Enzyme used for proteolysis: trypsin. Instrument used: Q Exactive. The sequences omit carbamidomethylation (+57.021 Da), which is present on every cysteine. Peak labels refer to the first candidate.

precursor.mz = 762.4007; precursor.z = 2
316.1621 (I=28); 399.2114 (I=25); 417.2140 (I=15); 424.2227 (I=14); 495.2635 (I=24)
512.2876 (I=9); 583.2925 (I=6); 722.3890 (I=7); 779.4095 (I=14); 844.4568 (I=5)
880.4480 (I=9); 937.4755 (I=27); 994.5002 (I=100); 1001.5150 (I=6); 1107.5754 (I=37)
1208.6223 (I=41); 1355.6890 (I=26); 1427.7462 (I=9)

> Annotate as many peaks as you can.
{"y11+": 994.5002, "y13+": 1208.6223, "y12+": 1107.5754, "b3+": 316.1621, "y10+": 937.4755, "y14+": 1355.6890, "y4+": 495.2635, "b4+": 417.2140, "y3+": 424.2227, "y8+": 779.4095, "b5-H2O+": 512.2876, "y9+": 880.4480, "y7+": 722.3890}

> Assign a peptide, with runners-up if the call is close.
PAFTLGGTGGGIAYNK 0.99